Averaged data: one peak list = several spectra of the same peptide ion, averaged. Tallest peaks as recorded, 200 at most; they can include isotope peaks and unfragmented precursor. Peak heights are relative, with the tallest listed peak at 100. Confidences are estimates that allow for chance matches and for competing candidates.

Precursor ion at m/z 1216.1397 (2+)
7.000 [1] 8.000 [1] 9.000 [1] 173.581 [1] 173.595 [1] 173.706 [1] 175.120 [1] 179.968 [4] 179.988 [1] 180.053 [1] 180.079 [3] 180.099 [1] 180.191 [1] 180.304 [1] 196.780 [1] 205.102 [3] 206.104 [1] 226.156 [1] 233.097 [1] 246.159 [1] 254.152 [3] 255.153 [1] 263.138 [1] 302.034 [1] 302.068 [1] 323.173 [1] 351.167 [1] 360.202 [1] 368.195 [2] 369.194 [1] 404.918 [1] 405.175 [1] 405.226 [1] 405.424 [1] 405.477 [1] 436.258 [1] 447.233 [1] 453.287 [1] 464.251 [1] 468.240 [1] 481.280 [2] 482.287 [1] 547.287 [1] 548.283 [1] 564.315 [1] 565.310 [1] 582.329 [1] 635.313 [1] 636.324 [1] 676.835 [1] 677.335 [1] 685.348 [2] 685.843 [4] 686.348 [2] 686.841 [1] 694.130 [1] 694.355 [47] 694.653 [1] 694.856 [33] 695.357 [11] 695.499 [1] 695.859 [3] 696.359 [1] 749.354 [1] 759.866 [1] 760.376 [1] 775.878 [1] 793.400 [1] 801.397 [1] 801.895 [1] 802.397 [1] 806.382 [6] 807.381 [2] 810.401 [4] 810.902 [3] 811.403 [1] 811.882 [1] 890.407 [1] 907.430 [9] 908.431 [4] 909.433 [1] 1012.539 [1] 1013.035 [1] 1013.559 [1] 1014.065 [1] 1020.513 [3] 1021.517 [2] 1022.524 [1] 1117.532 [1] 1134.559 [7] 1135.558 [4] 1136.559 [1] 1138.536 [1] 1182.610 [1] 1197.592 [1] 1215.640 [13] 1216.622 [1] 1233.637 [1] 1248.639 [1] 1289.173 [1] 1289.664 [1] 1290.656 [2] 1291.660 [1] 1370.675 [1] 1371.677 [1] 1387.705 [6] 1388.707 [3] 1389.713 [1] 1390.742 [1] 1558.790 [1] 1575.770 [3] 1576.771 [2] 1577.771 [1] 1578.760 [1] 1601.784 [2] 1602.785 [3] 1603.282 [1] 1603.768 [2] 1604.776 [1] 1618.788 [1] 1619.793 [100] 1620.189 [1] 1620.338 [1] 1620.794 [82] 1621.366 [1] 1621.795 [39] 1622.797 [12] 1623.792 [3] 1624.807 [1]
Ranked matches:
1. DVSKIIRTMPGVNLTGNSTSGQR (99%)
Mods: none
Molecular formula: C100H175N33O35S
Cleavages seen: 14 of 22
Fragment annotation: 175.120 = y1, 360.202 = y3, 447.233 = y4, 548.283 = y5, 635.313 = y6, 749.354 = y7, 806.382 = y8, 907.430 = y9, 1020.513 = y10, 1134.559 = y11, 1233.637 = y12, 1290.656 = y13, 1387.705 = y14, 694.355 = y14 2+, 1619.793 = y16, 810.401 = y16 2+, 890.407 = y9-NH3, 1117.532 = y11-NH3, 1370.675 = y14-NH3, 685.348 = y14-H2O 2+, 685.843 = y14-NH3 2+, 1601.784 = y16-H2O, 801.397 = y16-H2O 2+, 205.102 = int. TM-CO, 233.097 = int. TM, 254.152 = int. PGV, 368.195 = int. PGVN, 481.280 = int. PGVNL, 582.329 = int. PGVNLT, 206.104 = int. TM-CO M+1, 255.153 = int. PGV M+1, 369.194 = int. PGVN M+1, 482.287 = int. PGVNL M+1, 636.324 = y6 M+1, 686.348 = y14-NH3 2+ M+1, 686.841 = y14-NH3 2+ M+2, 694.856 = y14 2+ M+1, 695.357 = y14 2+ M+2, 695.859 = y14 2+ M+3, 801.895 = y16-H2O 2+ M+1, 802.397 = y16-H2O 2+ M+2, 807.381 = y8 M+1, 810.902 = y16 2+ M+1, 811.403 = y16 2+ M+2, 908.431 = y9 M+1, 909.433 = y9 M+2, 1021.517 = y10 M+1, 1022.524 = y10 M+2, 1135.558 = y11 M+1, 1136.559 = y11 M+2, 1291.660 = y13 M+1, 1371.677 = y14-NH3 M+1, 1388.707 = y14 M+1, 1389.713 = y14 M+2, 1602.785 = y16-H2O M+1, 1603.768 = y16-H2O M+2, 1604.776 = y16-H2O M+3, 1620.794 = y16 M+1, 1621.795 = y16 M+2, 1622.797 = y16 M+3

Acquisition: The sample material stems from Escherichia coli. Fragmentation was carried out by HCD.